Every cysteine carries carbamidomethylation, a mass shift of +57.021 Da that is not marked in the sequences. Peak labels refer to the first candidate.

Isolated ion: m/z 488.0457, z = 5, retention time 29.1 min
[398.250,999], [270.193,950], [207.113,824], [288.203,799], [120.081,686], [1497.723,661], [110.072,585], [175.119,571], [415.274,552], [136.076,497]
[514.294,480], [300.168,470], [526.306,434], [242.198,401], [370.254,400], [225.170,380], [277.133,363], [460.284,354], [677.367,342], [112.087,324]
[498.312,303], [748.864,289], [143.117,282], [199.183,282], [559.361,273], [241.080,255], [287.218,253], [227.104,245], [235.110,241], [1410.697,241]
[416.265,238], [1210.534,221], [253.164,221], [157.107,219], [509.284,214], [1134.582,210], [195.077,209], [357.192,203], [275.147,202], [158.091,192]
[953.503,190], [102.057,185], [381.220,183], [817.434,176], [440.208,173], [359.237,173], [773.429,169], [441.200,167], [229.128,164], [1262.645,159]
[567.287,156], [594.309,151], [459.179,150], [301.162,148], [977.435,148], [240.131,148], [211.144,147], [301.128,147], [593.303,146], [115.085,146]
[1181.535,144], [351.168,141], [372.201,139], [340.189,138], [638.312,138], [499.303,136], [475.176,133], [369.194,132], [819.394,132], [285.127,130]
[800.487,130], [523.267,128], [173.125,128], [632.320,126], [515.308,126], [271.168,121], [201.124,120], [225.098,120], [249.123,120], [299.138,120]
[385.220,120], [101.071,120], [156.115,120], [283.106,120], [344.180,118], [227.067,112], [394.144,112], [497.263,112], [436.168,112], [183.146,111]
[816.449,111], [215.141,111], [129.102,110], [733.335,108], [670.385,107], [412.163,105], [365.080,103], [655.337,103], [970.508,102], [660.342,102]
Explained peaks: 101.07 Imm-Q; 110.07 Imm-H; 112.09 Imm-R-NH3; 120.08 Imm-F; 136.08 Imm-Y; 157.11 y1-H2O; 158.09 y1-NH3; 175.12 y1; 242.20 a2; 253.16 b2-NH3; 270.19 b2; 288.20 y2; 340.19 int. PEL; 370.25 a3; 381.22 b3-NH3; 398.25 b3; 497.26 y4-NH3; 498.31 a4; 509.28 b4-NH3; 514.29 y4; 526.31 b4; 567.29 y8^2; 660.34 y5-NH3; 677.37 y5; 748.86 y11^2; 816.45 y6-NH3; 953.50 y7-NH3; 970.51 y7; 1262.65 y9
Suggested sequence: RLQQEDGISFEYHRYPELR - confident
Mods: none
Elemental formula: C108H162N32O33
Share of listed intensity explained: 43%
Bond coverage: 11 of 18
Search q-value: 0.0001
Protein: Carboxypeptidase E (G1SUM6)
Protein's organism: Oryctolagus cuniculus

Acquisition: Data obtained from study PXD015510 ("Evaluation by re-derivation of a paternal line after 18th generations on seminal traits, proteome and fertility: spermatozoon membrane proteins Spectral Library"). Sample from Oryctolagus cuniculus cuniculus. The study asks whether 18 generations of selection for daily growth in a paternal rabbit line changed seminal traits, seminal plasma and sperm proteome, and fertility, comparing two groups re-derived from vitrified embryos. This dataset is the spectral library for spermatozoon membrane proteins, built from a pool of all membrane samples. Conditions of this sample: strain: paternal line R; material: spermatozoa. Peptides were produced with trypsin as the protease. Acquisition instrument: TripleTOF 5600.